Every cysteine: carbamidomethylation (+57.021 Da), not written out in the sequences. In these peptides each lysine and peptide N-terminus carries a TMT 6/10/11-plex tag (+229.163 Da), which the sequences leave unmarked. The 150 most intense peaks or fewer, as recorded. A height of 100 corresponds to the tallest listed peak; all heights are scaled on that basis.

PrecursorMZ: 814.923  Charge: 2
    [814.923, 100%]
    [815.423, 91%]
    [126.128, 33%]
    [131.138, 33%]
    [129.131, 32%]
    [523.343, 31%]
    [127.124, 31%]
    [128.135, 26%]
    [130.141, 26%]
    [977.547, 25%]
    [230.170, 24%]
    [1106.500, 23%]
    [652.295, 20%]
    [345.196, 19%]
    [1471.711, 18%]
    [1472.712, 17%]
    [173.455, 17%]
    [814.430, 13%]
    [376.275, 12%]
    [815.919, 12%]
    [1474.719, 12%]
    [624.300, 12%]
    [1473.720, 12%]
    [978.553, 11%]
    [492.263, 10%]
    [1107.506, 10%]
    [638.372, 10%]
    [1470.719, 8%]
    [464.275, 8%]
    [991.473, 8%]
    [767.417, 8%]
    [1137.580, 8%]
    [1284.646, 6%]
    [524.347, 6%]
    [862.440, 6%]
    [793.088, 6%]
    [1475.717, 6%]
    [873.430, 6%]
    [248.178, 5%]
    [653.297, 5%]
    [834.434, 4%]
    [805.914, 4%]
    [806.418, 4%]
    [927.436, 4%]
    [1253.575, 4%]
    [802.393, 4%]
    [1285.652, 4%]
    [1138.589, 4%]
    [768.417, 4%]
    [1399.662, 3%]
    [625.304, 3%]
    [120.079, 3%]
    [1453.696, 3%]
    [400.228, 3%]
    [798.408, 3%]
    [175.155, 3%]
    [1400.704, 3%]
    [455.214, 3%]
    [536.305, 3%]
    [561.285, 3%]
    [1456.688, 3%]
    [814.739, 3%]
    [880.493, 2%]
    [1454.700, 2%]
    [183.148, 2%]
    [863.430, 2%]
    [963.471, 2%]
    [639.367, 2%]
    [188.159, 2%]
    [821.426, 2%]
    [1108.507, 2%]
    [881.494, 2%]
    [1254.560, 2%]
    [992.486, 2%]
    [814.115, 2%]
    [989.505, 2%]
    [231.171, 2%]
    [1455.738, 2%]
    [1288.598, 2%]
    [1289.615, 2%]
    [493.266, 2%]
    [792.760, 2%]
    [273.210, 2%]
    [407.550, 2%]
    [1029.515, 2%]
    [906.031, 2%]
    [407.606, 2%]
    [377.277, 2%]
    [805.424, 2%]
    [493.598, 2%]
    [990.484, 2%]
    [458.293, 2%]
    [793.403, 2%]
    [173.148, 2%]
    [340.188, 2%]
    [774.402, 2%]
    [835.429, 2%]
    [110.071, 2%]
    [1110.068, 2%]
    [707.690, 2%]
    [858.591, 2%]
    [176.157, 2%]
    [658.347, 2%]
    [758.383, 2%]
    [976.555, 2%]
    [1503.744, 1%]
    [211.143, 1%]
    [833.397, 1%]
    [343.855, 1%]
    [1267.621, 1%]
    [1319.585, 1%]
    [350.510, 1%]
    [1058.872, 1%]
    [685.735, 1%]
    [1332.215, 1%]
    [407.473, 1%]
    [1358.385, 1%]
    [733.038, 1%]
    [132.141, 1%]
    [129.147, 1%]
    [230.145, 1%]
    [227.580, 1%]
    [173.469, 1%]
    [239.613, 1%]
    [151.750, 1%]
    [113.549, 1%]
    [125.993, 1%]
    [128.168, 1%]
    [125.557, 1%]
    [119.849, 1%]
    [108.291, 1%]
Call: DFCPLEDFK
ID confidence: very strong, 99%
Explained intensity: 72%; Observed mass: 1627.831 Da; Residues the ladder does not order: none
Assignments: F immonium = 120.079 | reporter = 126.128 | reporter = 127.124 | reporter = 128.135 | reporter = 129.131 | reporter = 130.141 | reporter = 131.138 | reporter 13C = 132.141 | internal-PL-CO = 183.148 | internal-PL = 211.143 | intact tag = 230.170 | intact tag 13C = 231.171 | internal-PLE = 340.188 | b1 = 345.196 | y1 = 376.275 | y1 13C = 377.277 | internal-PLED = 455.214 | b2 = 492.263 | b2 13C = 493.266 | y2 = 523.343 | y2 13C = 524.347 | a3 = 624.300 | a3 13C = 625.304 | y3 = 638.372 | b3 = 652.295 | b3 13C = 653.297 | y4 = 767.417 | y4 13C = 768.417 | precursor-H2O++ = 805.914 | precursor-H2O++ 13C = 806.418 | precursor++ = 814.923 | precursor++ 13C = 815.423 | precursor++ 13C2 = 815.919 | y5 = 880.493 | y5 13C = 881.494 | y6 = 977.547 | y6 13C = 978.553 | b6 = 991.473 | b7 = 1106.500 | b7 13C = 1107.506 | b7 13C2 = 1108.507 | y7 = 1137.580 | y7 13C = 1138.589 | b8 = 1253.575 | y8-NH3 = 1267.621 | y8 = 1284.646 | y8 13C = 1285.652

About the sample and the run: The biological material was derived from Arabidopsis thaliana. Sample conditions: material: seedling. enzyme=trypsin. The peptide ions were fragmented by HCD; the mass spectrometer was Q Exactive.